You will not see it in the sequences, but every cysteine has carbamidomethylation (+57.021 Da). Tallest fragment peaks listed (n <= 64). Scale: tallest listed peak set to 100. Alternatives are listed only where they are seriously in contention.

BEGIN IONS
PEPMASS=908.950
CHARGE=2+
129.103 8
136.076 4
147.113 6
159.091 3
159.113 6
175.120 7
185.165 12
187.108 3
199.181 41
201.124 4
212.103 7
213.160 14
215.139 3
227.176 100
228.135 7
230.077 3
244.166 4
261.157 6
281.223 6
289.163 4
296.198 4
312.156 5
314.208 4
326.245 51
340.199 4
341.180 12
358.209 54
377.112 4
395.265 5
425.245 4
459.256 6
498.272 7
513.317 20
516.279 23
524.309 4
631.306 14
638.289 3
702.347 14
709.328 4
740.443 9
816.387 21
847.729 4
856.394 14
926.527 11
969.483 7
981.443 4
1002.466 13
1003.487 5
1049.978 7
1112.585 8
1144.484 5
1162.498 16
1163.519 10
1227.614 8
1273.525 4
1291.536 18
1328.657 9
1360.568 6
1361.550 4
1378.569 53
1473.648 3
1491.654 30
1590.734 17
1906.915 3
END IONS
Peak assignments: 147.11 [y1] | 261.16 [y2] | 358.21 [y3] | 459.26 [y4] | 516.28 [y5] | 631.31 [y6] | 702.35 [y7] | 816.39 [y8] | 1002.47 [y9] | 1162.50 [y10] | 1291.54 [y11] | 1378.57 [y12] | 1491.65 [y13] | 1590.73 [y14] | 227.18 [b2] | 326.25 [b3] | 129.10 [y1-H2O] | 340.20 [y3-H2O] | 341.18 [y3-NH3] | 498.27 [y5-H2O] | 1144.48 [y10-H2O] | 1273.53 [y11-H2O] | 1360.57 [y12-H2O] | 1361.55 [y12-NH3] | 1473.65 [y13-H2O] | 199.18 [a2] | 185.17 [internal-LV-CO] | 201.12 [internal-LS] | 212.10 [internal-PN] | 213.16 [internal-LV] | 377.11 [internal-SEC] | 159.09 [immonium W]
Match: ILVLSECWNADGTPNK (99%)
PTMs: only the fixed ones
Theoretical neutral mass: 1815.8825 Da
Backbone bonds with an ion: 14 of 15
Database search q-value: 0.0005
Protein: Glutamine synthetase (SMACR_06609, A0A8S8ZPY6)
Protein's organism: Sordaria macrospora
Neutral mass: 1815.885 Da
Peptide ends: one end was not made by the enzyme

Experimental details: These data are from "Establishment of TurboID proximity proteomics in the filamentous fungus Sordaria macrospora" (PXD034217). The sample material stems from Sordaria macrospora. Experimental condition: material: mycelium; medium: Sordaria Westergaard's medium with 50 nM biotin and 40 mg/L arginine; time: 4 days growth; treatment: biotin boost 10 µM, 30 min; extract: biotin affinity purification (Strep-Tactin). The enzyme used for digestion was trypsin. Mass spectrometer: Q Exactive HF. Multiply charged fragments may be listed at their singly charged m/z, since the data were charge-deconvoluted.